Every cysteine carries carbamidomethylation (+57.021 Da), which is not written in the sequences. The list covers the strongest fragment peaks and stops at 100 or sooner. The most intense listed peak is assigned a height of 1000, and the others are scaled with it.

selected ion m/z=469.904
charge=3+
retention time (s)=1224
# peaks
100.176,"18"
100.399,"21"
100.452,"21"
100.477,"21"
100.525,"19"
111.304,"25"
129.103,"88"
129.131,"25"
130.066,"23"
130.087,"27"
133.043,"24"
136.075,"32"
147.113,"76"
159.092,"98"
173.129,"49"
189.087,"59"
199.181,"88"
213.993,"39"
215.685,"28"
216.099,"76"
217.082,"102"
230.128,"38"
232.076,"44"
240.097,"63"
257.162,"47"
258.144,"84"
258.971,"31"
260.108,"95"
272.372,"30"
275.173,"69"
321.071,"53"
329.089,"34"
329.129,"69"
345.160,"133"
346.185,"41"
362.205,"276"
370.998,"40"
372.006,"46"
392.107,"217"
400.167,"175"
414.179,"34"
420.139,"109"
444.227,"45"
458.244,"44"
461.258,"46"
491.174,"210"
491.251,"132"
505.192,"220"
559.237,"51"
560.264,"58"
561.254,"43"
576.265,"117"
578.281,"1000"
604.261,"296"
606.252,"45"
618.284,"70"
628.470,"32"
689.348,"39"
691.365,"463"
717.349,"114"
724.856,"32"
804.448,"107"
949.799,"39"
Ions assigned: 147.113 [y1 +K], 275.173 [y2 +Q], 362.205 [y3 +S], 491.251 [y4 +E], 578.281 [y5 +S], 691.365 [y6 +I], 346.185 [y6++], 804.448 [y7 +L], 260.108 [b2 +VC], 420.139 [b3 +C], 491.174 [b4 +A], 604.261 [b5 +L], 717.349 [b6 +L], 129.103 [y1-H2O], 130.087 [y1-NH3], 257.162 [y2-H2O], 258.144 [y2-NH3], 560.264 [y5-H2O], 561.254 [y5-NH3], 576.265 [a5], 689.348 [a6], 189.087 [internal-SE-CO], 216.099 [internal-SQ], 217.082 [internal-SE], 232.076 [internal-CA], 321.071 [internal-CC], 345.160 [internal-CAL], 392.107 [internal-CCA], 458.244 [internal-CALL], 505.192 [internal-CCAL], 133.043 [C(cam) immonium]
Top hit: VCCALLISESQK, probability 0.99
Bond coverage: 10 of 11
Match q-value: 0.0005
Organism: Homo sapiens
Residues the ladder does not order: V1-C2

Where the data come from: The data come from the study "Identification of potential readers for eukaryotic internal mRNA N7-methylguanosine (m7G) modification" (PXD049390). Species sampled: Homo sapiens. Cleavage enzyme: trypsin. Spectra were acquired on Orbitrap Fusion Lumos.